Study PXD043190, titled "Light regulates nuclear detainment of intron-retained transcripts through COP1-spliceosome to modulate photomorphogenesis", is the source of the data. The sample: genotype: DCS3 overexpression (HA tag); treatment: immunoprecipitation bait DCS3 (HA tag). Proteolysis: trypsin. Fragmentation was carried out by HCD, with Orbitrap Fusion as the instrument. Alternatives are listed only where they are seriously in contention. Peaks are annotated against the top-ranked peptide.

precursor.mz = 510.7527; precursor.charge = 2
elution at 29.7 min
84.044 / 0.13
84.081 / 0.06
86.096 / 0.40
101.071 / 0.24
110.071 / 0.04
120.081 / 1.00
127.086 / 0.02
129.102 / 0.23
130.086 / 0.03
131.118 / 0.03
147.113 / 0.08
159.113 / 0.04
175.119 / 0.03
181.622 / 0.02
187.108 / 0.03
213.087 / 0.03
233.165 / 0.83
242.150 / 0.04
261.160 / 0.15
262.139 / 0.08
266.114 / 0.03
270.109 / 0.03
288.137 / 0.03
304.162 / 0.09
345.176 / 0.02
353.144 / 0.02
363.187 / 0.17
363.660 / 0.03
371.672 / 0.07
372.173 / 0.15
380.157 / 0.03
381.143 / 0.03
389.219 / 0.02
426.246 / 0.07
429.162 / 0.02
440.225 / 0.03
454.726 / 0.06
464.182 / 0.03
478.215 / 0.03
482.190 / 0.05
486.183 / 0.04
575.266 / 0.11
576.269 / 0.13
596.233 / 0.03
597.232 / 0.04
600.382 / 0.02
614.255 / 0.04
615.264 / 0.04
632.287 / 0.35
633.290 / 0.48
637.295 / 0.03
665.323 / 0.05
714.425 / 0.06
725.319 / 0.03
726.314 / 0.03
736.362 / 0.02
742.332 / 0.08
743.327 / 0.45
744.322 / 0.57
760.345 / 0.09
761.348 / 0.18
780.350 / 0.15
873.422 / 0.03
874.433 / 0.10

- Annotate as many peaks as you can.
  y1 +K (147.113), y2 +D (262.139), y3 +T (363.187), y4 +D (478.215), y5 +P (575.266), y5²⁺ (288.137), y6 +G (632.287), y7 +Q (760.345), y8 +L (873.422), b2 +FL (261.160), b3 +Q (389.219), y1-H2O (129.102), y1-NH3 (130.086), y3-H2O (345.176), y6-NH3 (615.264), y7-NH3 (743.327), y7-H2O²⁺ (371.672), b7-NH3 (742.332), a2 (233.165), int. PD (213.087), int. LQ (242.150), int. GPD (270.109), int. PDTD (429.162), imm. Q-NH3 (84.044), imm. K-NH3 (84.081), imm. L/I (86.096), imm. Q (101.071), imm. F (120.081)

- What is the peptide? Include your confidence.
  * FLQGPDTDK	0.99